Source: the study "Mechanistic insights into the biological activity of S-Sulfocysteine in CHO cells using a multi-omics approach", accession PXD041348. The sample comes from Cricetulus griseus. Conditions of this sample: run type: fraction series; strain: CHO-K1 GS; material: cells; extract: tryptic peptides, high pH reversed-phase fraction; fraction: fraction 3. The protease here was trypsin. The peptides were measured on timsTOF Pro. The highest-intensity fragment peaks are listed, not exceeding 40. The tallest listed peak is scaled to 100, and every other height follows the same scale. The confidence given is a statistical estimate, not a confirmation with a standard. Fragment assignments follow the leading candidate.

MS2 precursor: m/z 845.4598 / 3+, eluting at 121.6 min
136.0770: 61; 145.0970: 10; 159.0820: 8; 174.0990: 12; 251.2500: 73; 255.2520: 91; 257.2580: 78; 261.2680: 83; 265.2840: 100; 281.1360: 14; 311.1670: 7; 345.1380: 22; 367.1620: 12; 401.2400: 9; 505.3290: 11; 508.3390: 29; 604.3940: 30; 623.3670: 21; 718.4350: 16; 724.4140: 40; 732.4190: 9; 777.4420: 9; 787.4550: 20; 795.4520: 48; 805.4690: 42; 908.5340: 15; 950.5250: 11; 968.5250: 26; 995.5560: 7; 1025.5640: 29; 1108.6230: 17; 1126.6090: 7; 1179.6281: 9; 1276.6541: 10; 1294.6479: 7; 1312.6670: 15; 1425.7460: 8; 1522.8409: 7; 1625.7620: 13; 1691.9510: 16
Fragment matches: {"508.3390": "y2 +GK[TMTpro]", "623.3670": "y3 +D", "724.4140": "y4 +T", "795.4520": "y5 +A", "908.5340": "y6 +L", "995.5560": "y7 +S", "505.3290": "b2 +[TMTpro]-SL", "604.3940": "b3 +V", "718.4350": "b4 +N", "805.4690": "b5 +S", "968.5250": "b6 +Y", "1025.5640": "b7 +G", "1126.6090": "b8 +T", "1312.6670": "b10 +AD", "1425.7460": "b11 +I", "777.4420": "y5-H2O", "787.4550": "b5-H2O", "950.5250": "b6-H2O", "1179.6281": "b9-H2O", "1294.6479": "b10-H2O", "345.1380": "int GTAD", "136.0770": "immonium Y"}
Top candidate: [TMTpro]-SLVNSYGTADINSLATDGK[TMTpro] (prob. 0.99)
PTMs: a TMTpro tag on the N-terminus and a TMTpro tag on K19; Elemental formula: C97[13C]14H182N24[15N]4O38; Monoisotopic mass: 2533.3521 Da; Precursor mass error: +2.2 ppm; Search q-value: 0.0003; Observed mass: 2533.358 Da; Peptide ends: one end was not made by the enzyme